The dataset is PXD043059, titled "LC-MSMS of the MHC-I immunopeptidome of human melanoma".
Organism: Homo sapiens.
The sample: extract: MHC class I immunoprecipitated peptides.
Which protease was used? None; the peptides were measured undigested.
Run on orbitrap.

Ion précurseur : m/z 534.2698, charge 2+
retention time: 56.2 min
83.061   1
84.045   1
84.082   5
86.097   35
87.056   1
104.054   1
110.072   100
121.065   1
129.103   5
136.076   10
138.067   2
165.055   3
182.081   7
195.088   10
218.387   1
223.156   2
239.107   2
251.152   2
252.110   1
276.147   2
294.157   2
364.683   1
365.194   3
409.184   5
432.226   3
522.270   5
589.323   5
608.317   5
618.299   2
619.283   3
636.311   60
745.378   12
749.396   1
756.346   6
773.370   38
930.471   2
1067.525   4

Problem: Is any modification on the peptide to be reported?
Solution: No modification to report.

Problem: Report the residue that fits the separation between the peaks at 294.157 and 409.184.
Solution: The peaks are 115.027 apart, matching aspartate (D) with residue mass 115.027.

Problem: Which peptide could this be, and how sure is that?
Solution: HGVDLNHIY (99%)

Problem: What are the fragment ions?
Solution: imm(L/I) 86.097 | imm(N) 87.056 | imm(H) 110.072 | imm(Y) 136.076 | y1+ 182.081 | b2+ 195.088 | internal HI-CO 223.156 | internal HI 251.152 | internal NH 252.110 | b3-H2O+ 276.147 | b3+ 294.157 | internal LNH 365.194 | b4+ 409.184 | y3+ 432.226 | b5+ 522.270 | a6+ 608.317 | b6-H2O+ 618.299 | b6-NH3+ 619.283 | b6+ 636.311 | a7+ 745.378 | b7-NH3+ 756.346 | b7+ 773.370 | y8+ 930.471 | prec+ 1067.525

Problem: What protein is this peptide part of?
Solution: Prostaglandin G/H synthase 2 (PTGS2, P35354), residues 212 to 220.

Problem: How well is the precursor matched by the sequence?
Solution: Theoretical m/z 534.2671; mass error +5.1 ppm.